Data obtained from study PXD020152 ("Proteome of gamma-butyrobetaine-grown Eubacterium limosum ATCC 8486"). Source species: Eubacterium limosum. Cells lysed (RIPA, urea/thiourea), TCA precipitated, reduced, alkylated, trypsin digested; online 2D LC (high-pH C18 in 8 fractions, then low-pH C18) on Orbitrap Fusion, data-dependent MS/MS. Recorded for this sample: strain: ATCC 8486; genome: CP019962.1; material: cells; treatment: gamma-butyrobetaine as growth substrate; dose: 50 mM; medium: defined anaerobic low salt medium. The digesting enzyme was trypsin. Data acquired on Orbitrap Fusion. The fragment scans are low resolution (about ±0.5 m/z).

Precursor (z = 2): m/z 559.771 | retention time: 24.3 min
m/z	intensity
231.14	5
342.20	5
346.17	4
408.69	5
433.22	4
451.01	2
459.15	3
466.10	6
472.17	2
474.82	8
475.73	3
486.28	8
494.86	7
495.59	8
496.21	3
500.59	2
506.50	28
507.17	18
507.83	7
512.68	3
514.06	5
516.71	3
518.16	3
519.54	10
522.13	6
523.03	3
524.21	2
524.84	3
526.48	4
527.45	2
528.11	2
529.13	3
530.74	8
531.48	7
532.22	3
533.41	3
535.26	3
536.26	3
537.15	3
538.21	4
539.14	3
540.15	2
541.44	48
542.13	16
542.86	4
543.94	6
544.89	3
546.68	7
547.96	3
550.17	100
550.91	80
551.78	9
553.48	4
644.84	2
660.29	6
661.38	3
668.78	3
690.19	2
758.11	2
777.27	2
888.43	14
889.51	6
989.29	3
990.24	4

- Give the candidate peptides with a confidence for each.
  TEDINLEER
Certainty: very high

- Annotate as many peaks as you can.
  y3 = 433.22, y5 = 660.29, y7 = 888.43, b2 = 231.14, b3 = 346.17, b4 = 459.15, precursor-H2O++ = 550.91, y5 isotope = 661.38, y7 isotope = 889.51

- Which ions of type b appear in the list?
  b2, b3 and b4.

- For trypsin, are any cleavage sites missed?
  Missed sites: 0.

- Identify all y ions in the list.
  y3, y5 and y7.

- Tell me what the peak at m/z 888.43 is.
  Peak m/z 888.43 -> y7: the last 7 residues (DINLEER), charge 1+.